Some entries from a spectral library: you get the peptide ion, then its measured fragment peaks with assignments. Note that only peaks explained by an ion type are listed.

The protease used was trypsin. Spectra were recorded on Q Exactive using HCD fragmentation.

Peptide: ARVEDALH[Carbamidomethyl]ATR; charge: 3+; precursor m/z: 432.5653
110.072  44 Imm-H
112.088  9 Imm-R-17
158.093  11 y1-17
175.119  45 y1
211.120  26 b2-17
228.146  8 b2
266.125  8 int. H[Carbamidomethyl]A
271.146  100 y4^2
276.168  15 y2
327.689  24 y5^2
347.205  80 y3
363.207  60 y6^2
420.720  11 y7^2
426.562  8 p-18^3
426.893  13 p-17^3
456.257  9 b4
475.249  16 b8^2
476.238  8 y8-18^2
485.243  14 y8^2
534.779  13 y9^2
541.286  71 y4
571.285  96 b5
604.314  10 y10-17^2
614.328  4 a6
642.323  61 b6
654.369  8 y5
727.411  29 a7
755.405  41 b7
Posterior probability: 90%